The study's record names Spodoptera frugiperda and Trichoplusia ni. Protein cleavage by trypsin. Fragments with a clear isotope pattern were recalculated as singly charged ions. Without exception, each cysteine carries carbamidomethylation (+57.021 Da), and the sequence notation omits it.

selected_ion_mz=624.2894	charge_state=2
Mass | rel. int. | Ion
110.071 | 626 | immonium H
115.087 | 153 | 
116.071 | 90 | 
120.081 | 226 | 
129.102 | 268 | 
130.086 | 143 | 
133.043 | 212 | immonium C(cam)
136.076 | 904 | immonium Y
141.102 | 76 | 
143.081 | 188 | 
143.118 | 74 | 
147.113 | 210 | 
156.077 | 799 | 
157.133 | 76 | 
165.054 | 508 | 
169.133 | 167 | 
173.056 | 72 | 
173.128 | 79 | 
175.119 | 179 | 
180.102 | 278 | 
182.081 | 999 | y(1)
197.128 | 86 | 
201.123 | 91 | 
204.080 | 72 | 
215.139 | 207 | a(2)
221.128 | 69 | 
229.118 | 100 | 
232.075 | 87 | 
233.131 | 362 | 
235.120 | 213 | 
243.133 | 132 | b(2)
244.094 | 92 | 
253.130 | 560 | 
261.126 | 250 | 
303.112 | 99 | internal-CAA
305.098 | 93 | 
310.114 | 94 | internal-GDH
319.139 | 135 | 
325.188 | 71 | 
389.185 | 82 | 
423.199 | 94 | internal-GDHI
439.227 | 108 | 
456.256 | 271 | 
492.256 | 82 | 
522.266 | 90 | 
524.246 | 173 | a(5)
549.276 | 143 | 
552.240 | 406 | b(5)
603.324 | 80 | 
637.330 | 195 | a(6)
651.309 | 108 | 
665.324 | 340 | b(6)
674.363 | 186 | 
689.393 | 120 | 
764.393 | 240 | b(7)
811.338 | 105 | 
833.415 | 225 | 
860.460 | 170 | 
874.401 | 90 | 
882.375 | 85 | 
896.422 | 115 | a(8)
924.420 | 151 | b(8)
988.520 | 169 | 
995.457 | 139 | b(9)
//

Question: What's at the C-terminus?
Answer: Y (tyrosine).

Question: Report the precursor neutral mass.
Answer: (m/z − 1.00728) × 2 = 1246.564 Da.

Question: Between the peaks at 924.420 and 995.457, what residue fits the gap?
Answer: For a gap of 71.037, the match is alanine (A), with residue mass 71.037.

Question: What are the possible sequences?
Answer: IEGDHIVCAAY [near certain]

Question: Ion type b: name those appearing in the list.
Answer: b2, b5, b6, b7, b8 and b9.

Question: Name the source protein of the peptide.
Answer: Large ribosomal subunit protein uL18 (LOC118262797, A0A2H1W0H4, Spodoptera frugiperda), residues 69 to 79; it is shared, with other genes numbering 1.

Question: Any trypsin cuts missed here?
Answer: Count: 0.